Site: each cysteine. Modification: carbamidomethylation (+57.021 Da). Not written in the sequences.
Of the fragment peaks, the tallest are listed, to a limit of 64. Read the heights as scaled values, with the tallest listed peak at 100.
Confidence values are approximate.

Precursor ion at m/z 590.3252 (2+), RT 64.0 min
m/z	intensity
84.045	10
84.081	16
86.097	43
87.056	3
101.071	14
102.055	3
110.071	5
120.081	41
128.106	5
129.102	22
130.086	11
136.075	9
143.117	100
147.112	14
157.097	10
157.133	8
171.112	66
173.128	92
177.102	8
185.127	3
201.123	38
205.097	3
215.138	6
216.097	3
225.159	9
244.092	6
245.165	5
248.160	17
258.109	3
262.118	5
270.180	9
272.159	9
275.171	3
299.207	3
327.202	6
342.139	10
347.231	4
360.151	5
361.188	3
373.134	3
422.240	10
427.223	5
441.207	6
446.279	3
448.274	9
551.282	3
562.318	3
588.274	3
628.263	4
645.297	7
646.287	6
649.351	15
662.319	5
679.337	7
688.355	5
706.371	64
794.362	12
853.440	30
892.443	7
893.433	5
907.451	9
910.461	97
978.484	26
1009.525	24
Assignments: immonium K-NH3 (84.081), immonium L/I (86.097), immonium N (87.056), immonium F (120.081), y1-H2O (129.102), y1-NH3 (130.086), a2 (143.117), y1 (147.112), VG internal (157.097), b2 (171.112), TV-CO internal (173.128), GF-CO internal (177.102), TV internal (201.123), GF internal (205.097), NT internal (216.097), y2 (248.160), GFG internal (262.118), b3 (270.180), a4 (299.207), b4 (327.202), y3 (347.231), GSNT internal (360.151), VGFG internal (361.188), y8++ (427.223), y4 (448.274), y5 (562.318), y6 (649.351), y7-H2O (688.355), y7 (706.371), y8 (853.440), y9-H2O (892.443), y9-NH3 (893.433), y9 (910.461), y10 (1009.525)
Sequence: GIVGFGSNTVTK
Match confidence: 0.90
PTMs: none
Precursor error: +5.3 ppm
Intensity explained: 79%
Bonds covered: 10 of 11
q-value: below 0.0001
Source protein: Guanylate cyclase (MEDL_20073, A0A8S3RGD5)
Species: Mytilus edulis
Precursor neutral mass: 1178.636 Da
Residues whose order the peaks leave open: G1-I2

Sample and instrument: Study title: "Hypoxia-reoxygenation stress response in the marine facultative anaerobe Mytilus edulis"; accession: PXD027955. Taxonomy: Mytilus edulis. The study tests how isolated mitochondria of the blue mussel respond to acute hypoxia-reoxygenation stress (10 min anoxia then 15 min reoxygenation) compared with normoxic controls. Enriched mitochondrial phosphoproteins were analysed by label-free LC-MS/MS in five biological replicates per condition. Conditions of this sample: material: digestive gland mitochondria; extract: phosphoprotein enrichment; treatment: hypoxia-reoxygenation (10 min anoxia, 15 min reoxygenation). The sample was digested using trypsin. Data were collected on Q Exactive.